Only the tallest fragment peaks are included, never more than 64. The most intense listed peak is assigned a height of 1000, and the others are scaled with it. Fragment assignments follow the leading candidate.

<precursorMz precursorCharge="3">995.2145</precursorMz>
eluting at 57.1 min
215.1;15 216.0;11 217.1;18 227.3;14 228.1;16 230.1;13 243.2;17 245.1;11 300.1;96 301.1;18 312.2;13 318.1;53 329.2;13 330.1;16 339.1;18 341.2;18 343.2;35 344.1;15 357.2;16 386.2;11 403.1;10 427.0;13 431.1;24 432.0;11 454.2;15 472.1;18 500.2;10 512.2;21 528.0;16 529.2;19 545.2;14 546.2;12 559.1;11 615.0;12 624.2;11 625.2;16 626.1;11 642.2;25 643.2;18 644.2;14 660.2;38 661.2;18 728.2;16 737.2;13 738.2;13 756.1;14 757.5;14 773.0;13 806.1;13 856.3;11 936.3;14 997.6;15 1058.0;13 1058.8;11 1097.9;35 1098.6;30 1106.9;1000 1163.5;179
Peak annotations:
300.1	b3-H2O
318.1	b3
431.1	b4
512.2	y4-NH3
642.2	b6-H2O
660.2	b6
661.2	b6 M+1
1106.9	b19++
1163.5	b20++
Top hit: TSELNDIPENFIVRPYVPQLEILKR (confidence 0.99)
PTMs: none
Formula: C136H219N35O40
Theoretical neutral mass: 2982.6179 Da
Source protein: Uncharacterized UDP-glucosyltransferase YojK (yojK, O31853)
Residues: 273-297
Measured neutral mass: 2982.622 Da

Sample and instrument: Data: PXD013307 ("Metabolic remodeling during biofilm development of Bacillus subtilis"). The sample analysed here came from Bacillus subtilis subsp. subtilis NCIB 3610 = ATCC 6051 = DSM 10. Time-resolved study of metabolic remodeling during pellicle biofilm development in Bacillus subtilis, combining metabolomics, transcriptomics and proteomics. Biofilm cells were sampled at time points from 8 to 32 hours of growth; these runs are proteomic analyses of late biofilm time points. Sample details: strain: NCIB 3610; material: pellicle biofilm cells; time: 28 h. The sample was digested using trypsin. Fragmentation used: HCD. Expect fragment mass errors of up to 0.5 m/z.